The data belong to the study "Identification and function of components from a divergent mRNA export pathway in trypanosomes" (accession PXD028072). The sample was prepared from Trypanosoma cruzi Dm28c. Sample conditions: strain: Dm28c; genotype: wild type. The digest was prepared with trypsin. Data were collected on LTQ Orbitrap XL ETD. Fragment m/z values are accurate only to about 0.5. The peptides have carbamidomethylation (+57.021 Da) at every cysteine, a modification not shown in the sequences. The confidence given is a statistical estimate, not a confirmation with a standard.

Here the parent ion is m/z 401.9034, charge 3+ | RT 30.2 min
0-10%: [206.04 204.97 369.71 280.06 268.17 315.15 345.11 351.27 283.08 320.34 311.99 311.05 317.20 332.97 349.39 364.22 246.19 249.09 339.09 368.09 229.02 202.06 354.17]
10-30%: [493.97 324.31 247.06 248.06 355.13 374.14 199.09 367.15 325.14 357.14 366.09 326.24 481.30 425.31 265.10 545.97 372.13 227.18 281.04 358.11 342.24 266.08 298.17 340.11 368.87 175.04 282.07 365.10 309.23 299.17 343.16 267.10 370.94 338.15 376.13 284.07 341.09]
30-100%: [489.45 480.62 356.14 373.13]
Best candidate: LLQLSSHLHR [high, 99%]
Mods: none | Calculated monoisotopic mass: 1202.6884 Da | Precursor error: -0.0 ppm | Matched intensity: 17% | Cleavages seen: 4 of 9 | Protein match: ATP-dependent Clp protease subunit (TCDM_12171, V5AYJ4) | Location: 560-569
Marked peaks: 489.45 y8++, 425.31 y3 or y7++, 545.97 y9++, 227.18 b2, 368.87 y6++, 175.04 y1